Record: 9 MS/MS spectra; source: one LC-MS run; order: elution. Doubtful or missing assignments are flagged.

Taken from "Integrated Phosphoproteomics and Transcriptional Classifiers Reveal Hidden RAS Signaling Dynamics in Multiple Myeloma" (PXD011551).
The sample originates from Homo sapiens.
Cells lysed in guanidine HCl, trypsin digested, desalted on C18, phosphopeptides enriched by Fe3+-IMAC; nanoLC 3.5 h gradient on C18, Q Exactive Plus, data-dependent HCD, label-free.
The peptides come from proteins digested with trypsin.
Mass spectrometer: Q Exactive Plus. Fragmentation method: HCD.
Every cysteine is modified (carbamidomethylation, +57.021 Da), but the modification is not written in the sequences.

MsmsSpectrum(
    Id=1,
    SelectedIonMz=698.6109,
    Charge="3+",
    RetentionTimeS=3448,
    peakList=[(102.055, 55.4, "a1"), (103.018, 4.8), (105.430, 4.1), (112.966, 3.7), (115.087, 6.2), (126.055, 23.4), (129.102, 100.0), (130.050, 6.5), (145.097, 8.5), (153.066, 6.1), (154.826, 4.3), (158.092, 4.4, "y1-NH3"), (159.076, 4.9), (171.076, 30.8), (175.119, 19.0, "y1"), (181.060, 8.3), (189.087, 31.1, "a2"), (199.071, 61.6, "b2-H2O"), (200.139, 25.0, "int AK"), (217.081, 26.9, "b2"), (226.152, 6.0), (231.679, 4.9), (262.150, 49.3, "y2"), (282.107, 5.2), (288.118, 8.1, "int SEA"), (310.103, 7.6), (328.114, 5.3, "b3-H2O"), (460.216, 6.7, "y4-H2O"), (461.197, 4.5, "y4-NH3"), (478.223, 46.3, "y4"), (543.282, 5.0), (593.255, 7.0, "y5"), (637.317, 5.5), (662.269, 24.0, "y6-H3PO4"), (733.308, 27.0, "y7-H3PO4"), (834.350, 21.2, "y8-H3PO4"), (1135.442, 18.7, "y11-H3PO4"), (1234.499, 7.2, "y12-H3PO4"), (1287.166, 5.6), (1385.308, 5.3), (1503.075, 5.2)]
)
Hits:
- ESESEAKVDGETAS(ph)DSESR with an M+1 precursor (confidence 98%)
Monoisotopic mass: 2091.8117 Da | Bonds covered: 5 of 18 | Organism: Homo sapiens | Order taken from the database: E1-S2, E3-S14, S16-E17

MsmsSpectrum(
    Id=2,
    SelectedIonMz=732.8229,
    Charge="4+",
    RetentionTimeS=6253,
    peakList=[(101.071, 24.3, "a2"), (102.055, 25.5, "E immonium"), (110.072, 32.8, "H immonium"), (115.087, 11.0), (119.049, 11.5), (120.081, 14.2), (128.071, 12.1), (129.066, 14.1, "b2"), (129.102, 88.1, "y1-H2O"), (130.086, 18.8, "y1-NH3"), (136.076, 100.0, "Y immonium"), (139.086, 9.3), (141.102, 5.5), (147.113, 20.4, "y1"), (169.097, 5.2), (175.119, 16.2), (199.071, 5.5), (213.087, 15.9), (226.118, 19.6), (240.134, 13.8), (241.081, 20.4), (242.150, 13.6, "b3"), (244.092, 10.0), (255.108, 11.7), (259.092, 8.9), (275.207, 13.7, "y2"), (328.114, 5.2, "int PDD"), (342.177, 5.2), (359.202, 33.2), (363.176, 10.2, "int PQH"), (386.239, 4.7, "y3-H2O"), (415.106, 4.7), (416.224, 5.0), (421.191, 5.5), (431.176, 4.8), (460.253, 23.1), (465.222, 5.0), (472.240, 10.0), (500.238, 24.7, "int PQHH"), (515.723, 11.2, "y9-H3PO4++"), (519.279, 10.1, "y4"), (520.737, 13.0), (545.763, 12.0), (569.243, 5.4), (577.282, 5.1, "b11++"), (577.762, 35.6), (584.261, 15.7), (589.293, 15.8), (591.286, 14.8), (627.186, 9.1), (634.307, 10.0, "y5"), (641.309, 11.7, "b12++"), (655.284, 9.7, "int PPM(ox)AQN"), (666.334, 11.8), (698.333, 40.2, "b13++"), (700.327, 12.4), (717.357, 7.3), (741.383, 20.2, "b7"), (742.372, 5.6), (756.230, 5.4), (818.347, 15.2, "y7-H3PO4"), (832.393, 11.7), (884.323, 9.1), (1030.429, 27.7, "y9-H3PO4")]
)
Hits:
- AGIPQHHPPM(ox)AQNLQYPDDS(ph)DDEKK with an M+1 precursor (confidence 98%)
Monoisotopic mass: 2926.2593 Da | Bonds covered: 10 of 24 | Organism: Homo sapiens | Order taken from the database: A1-G2, P4-H7, P8-A11, L14-S20, D22-E23

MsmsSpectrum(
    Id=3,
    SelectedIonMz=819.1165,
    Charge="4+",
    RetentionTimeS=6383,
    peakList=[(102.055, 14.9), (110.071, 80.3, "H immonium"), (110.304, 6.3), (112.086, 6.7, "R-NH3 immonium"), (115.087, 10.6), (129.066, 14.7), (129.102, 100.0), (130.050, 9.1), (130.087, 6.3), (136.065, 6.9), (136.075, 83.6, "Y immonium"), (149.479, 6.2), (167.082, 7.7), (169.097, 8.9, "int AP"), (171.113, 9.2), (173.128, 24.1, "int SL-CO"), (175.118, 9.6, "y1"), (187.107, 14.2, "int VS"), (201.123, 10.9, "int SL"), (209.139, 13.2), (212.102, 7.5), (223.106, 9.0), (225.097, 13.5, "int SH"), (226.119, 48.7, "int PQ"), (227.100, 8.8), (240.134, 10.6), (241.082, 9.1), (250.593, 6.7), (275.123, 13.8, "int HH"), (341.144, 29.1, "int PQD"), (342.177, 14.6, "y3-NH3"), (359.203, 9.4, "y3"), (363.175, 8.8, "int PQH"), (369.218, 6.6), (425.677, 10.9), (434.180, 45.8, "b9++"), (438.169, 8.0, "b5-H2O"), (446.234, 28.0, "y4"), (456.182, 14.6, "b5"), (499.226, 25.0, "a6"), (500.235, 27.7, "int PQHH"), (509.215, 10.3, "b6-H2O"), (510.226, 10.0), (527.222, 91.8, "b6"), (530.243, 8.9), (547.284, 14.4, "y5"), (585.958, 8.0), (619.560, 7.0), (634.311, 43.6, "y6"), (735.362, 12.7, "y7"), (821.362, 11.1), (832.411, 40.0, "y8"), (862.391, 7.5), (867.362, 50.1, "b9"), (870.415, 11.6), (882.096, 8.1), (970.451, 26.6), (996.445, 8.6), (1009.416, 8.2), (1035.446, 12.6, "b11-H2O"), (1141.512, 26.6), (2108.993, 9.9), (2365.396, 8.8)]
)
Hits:
- SGSSHAPQDVSLSYPQHHVGNSS(ph)PTSTSPSR with an M+2 precursor (confidence 55%)
- SGSSHAPQDVSLS(ph)YPQHHVGNSSPTSTSPSR with an M+2 precursor (confidence 10%)
- SGSSHAPQDVSLSYPQHHVGNS(ph)SPTSTSPSR with an M+2 precursor (confidence 10%)
- SGSSHAPQDVS(ph)LSYPQHHVGNSSPTSTSPSR with an M+2 precursor (confidence 5%)
Organism: Homo sapiens

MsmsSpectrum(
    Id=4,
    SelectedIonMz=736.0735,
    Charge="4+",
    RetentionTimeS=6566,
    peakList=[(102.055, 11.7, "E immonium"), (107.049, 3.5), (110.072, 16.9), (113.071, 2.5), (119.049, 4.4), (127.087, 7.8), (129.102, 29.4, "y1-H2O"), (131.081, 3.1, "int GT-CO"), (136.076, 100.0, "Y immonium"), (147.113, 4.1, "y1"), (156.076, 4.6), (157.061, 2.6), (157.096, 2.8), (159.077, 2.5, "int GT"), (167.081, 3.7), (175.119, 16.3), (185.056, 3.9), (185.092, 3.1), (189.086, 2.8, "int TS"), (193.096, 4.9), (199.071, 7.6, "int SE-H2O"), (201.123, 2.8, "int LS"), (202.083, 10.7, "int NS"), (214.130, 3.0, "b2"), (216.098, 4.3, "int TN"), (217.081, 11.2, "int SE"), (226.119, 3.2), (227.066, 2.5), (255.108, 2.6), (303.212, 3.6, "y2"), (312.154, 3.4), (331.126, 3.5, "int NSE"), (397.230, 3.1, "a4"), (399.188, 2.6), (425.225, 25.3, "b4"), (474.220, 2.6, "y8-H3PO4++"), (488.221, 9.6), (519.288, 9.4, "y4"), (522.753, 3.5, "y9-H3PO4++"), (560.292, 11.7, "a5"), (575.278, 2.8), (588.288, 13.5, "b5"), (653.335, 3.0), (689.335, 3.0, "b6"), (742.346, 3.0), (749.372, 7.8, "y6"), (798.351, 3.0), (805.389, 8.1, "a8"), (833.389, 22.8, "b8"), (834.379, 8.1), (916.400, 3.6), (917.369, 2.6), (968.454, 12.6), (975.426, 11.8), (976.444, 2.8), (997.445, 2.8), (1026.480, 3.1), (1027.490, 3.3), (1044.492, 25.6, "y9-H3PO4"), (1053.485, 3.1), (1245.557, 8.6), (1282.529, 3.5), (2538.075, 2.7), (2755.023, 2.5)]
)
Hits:
- RGPNYTSGYGTNSELSNPS(ph)ETESERK with an M+1 precursor (confidence 95%)
Monoisotopic mass: 2939.2571 Da | Bonds covered: 9 of 25 | Organism: Homo sapiens | Order taken from the database: R1-G2, P3-N4, S7-G8, Y9-E20, T21-E22, S23-E24

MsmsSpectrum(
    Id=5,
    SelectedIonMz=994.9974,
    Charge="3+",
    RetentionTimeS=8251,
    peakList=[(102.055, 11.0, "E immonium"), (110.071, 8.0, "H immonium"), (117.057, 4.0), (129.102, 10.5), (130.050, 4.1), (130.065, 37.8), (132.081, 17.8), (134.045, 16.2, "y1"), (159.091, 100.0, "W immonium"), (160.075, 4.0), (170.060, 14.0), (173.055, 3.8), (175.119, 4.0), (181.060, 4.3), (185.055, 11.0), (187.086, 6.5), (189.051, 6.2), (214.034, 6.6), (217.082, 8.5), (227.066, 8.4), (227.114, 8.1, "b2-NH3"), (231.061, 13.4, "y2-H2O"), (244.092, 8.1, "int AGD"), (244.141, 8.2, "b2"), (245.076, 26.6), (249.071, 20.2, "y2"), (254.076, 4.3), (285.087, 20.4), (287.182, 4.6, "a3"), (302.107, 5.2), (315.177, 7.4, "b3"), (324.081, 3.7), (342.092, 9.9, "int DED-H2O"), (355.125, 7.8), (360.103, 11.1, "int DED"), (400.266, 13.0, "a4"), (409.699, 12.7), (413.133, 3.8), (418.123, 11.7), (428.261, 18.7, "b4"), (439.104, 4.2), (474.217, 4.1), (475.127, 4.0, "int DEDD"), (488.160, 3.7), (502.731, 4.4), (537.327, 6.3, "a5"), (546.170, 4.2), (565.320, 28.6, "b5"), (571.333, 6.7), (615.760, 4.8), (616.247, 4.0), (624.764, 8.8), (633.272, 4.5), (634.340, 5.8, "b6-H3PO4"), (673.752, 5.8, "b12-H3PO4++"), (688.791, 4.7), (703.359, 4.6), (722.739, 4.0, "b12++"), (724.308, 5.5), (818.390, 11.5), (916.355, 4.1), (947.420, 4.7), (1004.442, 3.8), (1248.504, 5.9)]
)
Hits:
- SRAIHS(ph)S(ph)DEGEDQAGDEDEDDEWDD with an M+1 precursor (confidence 90%)
Monoisotopic mass: 2980.9670 Da | Bonds covered: 7 of 24 | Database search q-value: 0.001 | Organism: Homo sapiens | Order taken from the database: S1-R2, S6-D12, Q13-W23

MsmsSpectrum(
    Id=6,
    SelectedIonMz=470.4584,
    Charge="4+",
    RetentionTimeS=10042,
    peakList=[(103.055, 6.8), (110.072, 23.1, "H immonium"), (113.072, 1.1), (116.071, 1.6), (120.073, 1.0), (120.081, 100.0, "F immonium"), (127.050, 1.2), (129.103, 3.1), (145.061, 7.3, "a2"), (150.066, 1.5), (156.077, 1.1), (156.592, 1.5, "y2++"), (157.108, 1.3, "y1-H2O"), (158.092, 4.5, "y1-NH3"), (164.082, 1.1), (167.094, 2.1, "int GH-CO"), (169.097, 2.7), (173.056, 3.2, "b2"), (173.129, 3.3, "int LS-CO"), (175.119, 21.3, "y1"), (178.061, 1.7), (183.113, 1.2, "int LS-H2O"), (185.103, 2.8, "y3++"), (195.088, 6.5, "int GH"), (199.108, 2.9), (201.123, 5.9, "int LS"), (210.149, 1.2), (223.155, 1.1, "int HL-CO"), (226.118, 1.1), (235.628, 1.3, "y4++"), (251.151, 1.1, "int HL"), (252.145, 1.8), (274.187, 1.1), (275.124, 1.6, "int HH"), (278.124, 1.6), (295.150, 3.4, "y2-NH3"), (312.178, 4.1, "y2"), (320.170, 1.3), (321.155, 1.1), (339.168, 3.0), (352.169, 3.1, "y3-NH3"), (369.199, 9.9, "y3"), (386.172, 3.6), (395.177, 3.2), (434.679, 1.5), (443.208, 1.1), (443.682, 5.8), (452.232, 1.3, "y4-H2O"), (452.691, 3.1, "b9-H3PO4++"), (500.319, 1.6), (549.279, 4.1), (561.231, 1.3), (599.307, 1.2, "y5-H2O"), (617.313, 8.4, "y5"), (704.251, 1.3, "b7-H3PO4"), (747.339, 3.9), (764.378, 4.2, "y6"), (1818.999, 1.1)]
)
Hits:
- N(deam)GGS(ph)MHHLSLFFTGHR (confidence 75%)

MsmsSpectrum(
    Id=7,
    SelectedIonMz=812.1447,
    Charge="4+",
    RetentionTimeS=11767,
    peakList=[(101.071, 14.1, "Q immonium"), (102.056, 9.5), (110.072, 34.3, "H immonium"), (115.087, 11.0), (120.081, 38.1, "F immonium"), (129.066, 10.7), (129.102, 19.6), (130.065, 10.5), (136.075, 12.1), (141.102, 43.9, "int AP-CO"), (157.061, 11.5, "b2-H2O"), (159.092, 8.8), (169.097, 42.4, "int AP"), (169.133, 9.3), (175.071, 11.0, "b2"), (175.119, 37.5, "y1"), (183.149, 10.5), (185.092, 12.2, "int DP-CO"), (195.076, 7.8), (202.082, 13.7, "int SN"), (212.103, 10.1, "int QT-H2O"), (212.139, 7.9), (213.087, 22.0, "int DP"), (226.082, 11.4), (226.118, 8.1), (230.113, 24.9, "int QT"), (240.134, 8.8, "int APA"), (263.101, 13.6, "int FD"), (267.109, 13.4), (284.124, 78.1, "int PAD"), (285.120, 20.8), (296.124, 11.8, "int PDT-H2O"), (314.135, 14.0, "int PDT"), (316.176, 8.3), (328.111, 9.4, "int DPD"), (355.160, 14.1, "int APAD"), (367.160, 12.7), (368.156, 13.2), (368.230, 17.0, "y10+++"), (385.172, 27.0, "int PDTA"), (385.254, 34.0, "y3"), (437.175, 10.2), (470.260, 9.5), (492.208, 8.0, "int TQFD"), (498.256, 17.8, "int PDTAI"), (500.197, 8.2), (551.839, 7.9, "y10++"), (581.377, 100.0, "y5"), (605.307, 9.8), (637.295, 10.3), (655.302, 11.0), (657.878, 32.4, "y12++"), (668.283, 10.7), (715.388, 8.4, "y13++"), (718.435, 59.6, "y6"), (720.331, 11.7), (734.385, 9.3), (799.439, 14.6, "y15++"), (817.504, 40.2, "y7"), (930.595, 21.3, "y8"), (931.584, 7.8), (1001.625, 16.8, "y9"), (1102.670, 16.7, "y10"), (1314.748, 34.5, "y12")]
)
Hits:
- SSSS(ph)QTLTQFDSNIAPADPDTAIVHPVPIR with an M+1 precursor (confidence 25%)
- SSS(ph)SQTLTQFDSNIAPADPDTAIVHPVPIR with an M+1 precursor (confidence 20%)
- SSSSQT(ph)LTQFDSNIAPADPDTAIVHPVPIR with an M+1 precursor (confidence 15%)
- SSSSQTLTQFDS(ph)NIAPADPDTAIVHPVPIR with an M+1 precursor (confidence 10%)

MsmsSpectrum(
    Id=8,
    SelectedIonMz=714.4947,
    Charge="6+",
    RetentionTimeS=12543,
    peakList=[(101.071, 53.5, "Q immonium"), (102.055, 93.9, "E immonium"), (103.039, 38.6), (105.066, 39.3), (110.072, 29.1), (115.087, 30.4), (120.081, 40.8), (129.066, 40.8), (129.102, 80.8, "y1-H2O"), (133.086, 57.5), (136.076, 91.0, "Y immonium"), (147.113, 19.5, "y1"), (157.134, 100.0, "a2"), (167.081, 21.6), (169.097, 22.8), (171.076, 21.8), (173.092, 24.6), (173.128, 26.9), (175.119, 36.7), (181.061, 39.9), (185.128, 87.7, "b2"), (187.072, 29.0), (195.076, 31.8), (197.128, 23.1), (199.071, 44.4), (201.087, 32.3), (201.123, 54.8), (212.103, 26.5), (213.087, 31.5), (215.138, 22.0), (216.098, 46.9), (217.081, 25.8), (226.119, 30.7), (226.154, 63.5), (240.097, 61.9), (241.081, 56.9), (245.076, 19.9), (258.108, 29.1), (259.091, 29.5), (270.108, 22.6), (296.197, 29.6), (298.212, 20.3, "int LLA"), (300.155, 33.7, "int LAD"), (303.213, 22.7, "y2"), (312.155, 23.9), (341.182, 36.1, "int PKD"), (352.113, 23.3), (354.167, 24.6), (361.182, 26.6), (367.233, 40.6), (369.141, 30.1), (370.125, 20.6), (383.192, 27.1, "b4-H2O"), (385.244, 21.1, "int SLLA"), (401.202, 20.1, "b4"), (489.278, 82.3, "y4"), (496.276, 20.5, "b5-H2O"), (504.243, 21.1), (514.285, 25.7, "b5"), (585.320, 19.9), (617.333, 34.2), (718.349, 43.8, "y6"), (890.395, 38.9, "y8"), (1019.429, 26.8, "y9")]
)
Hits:
- LAESLLALS(ph)QQEELADLPKDY(ph)LLSESEDEGDNDGERK with an M+2 precursor (confidence 30%)
- LAESLLALS(ph)QQEELADLPKDYLLS(ph)ESEDEGDNDGERK with an M+2 precursor (confidence 25%)
- LAESLLALS(ph)QQEELADLPKDYLLSES(ph)EDEGDNDGERK with an M+2 precursor (confidence 10%)
- LAESLLALSQQEELADLPKDY(ph)LLS(ph)ESEDEGDNDGERK with an M+2 precursor (confidence 10%)

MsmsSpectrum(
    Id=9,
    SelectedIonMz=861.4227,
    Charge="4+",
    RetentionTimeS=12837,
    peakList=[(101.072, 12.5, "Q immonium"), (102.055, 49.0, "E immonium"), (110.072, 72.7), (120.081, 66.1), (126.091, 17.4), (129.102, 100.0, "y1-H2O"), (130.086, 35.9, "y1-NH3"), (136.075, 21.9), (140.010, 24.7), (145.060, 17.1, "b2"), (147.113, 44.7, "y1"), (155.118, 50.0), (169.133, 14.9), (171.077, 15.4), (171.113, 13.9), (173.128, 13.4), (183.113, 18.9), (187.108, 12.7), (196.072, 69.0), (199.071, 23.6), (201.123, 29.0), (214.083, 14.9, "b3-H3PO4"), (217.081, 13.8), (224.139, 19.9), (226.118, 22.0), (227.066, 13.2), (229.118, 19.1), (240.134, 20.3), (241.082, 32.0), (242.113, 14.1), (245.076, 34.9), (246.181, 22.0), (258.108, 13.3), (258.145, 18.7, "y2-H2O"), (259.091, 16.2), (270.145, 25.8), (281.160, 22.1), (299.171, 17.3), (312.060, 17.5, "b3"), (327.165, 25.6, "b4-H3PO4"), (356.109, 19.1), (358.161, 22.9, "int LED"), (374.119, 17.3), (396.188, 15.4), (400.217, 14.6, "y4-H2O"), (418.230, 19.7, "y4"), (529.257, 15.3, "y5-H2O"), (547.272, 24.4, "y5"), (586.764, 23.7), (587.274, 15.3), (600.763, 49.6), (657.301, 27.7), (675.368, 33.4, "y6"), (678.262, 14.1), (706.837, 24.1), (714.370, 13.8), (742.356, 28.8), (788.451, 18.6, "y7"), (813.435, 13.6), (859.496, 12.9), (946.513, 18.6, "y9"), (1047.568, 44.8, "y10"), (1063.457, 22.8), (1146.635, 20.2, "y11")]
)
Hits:
- GSS(ph)LSGTDDGAQEVVKDILEDVVTSAIKEAAEK with an M+1 precursor (confidence 65%)
- GS(ph)SLSGTDDGAQEVVKDILEDVVTSAIKEAAEK with an M+1 precursor (confidence 10%)
- GSSLS(ph)GTDDGAQEVVKDILEDVVTSAIKEAAEK with an M+1 precursor (confidence 5%)
- GSSLSGT(ph)DDGAQEVVKDILEDVVTSAIKEAAEK with an M+1 precursor (confidence 5%)
Organism: Homo sapiens